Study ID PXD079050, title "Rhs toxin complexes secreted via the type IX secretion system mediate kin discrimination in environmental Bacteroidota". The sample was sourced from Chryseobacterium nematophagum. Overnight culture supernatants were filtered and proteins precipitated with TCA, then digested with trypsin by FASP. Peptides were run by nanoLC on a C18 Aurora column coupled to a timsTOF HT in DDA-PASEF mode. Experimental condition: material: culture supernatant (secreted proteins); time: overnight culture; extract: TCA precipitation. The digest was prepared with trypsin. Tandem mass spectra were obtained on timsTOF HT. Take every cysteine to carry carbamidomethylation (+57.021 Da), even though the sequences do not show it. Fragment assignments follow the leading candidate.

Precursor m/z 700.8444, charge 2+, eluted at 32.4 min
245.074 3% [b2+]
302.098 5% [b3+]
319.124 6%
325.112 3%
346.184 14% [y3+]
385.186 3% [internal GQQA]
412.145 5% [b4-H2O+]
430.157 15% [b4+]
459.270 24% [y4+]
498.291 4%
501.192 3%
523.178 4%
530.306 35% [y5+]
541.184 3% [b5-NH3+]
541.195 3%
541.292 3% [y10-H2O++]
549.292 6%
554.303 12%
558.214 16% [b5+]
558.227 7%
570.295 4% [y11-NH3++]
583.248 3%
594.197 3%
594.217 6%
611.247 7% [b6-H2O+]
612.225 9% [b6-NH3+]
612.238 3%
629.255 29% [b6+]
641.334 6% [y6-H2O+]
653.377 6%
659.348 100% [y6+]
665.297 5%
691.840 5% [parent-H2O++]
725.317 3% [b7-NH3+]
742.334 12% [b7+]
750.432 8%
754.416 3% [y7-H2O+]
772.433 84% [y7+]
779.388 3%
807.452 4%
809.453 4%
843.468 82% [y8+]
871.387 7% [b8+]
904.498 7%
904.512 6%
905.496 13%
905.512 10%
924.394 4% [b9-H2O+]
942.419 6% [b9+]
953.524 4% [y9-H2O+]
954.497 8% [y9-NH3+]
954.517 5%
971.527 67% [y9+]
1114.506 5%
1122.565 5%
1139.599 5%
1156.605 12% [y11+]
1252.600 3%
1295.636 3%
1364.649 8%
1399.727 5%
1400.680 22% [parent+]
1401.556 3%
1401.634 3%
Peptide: DEGQQAIEALNGR, 99%
Mods: none; Theoretical neutral mass: 1399.6692 Da; Mass error: +3.6 ppm; Matched intensity: 77%; Backbone bonds with an ion: 9 of 12; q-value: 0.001; Precursor neutral mass: 1399.674 Da; Peptide ends: one end was not made by the enzyme; Residues whose order the peaks leave open: D1-E2, N11-R13